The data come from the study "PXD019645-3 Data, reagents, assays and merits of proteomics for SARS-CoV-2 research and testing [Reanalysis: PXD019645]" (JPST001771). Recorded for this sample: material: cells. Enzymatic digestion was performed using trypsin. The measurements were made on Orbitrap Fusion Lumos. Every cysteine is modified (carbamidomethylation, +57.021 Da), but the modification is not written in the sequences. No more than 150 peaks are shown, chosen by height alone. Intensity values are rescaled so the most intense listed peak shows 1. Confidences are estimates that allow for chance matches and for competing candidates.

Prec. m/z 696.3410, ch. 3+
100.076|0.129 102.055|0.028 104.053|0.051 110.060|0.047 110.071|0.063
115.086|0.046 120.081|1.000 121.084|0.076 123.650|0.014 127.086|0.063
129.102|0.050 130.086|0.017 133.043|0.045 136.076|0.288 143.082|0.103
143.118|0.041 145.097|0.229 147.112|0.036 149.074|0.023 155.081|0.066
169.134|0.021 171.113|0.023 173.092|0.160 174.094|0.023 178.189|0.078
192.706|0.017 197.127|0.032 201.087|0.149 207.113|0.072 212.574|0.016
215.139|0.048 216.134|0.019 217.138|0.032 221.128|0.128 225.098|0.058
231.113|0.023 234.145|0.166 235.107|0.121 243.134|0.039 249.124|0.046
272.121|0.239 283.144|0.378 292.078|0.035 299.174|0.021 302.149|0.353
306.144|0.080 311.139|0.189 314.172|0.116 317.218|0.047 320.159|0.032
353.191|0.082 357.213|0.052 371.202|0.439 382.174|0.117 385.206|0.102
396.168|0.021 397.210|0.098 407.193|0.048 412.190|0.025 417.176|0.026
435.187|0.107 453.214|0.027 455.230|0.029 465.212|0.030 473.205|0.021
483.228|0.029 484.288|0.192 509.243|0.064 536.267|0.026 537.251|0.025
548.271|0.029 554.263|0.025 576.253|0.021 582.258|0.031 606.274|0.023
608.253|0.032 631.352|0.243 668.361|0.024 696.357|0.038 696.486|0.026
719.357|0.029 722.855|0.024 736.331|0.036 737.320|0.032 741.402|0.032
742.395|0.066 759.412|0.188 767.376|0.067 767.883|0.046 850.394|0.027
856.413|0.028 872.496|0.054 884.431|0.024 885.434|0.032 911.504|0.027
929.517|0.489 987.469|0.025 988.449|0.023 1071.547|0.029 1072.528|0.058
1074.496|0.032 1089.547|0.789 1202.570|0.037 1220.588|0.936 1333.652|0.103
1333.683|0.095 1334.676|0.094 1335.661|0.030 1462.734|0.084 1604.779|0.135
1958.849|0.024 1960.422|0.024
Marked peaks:
147.112  y1
234.145  y2
371.202  y3
484.288  y4
631.352  y5
759.412  y6
872.496  y7
929.517  y8
1089.547  y9
1220.588  y10
1333.683  y11
1462.734  y12
767.376  y13^2+
1604.779  y14
884.431  y15^2+
173.092  b2
320.159  b3
483.228  b4
554.263  b5
129.102  y1-H2O
130.086  y1-NH3
216.134  y2-H2O
353.191  y3-H2O
741.402  y6-H2O
742.395  y6-NH3
911.504  y8-H2O
1071.547  y9-H2O
1072.528  y9-NH3
536.267  y9-H2O^2+
1202.570  y10-H2O
722.855  y12-H2O^2+
155.081  b2-H2O
302.149  b3-H2O
465.212  b4-H2O
736.331  b7-H2O
145.097  a2
455.230  a4
115.086  internal AA-CO
143.082  internal AA
143.118  internal GL-CO
171.113  internal GL
201.087  internal AE
207.113  internal YA-CO
215.139  internal EI-CO
221.128  internal TF-CO
225.098  internal HS
231.113  internal TF-H2O
235.107  internal YA
243.134  internal EI
249.124  internal TF
272.121  internal AAE
283.144  internal FY-CO
292.078  internal MC
306.144  internal YAA
311.139  internal FY
314.172  internal AEI
382.174  internal FYA
385.206  internal AAEI
435.187  internal YAAE
453.214  internal FYAA
102.055  Imm-E
104.053  Imm-M
110.071  Imm-H
120.081  Imm-F
133.043  Imm-C(cam)
136.076  Imm-Y
121.084  Imm-F M+1
174.094  b2 M+1
767.883  y13^2+ M+1
1334.676  y11 M+1
Candidates, best first:
  ATFYAAEIMCGLQFLHSK (99%)
Modifications: only the fixed ones; Calculated monoisotopic mass: 2086.0016 Da; Error: -0.2 ppm; Share of listed intensity explained: 86%; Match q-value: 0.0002; Precursor neutral mass: 2086.001 Da; Residues the ladder does not order: A1-T2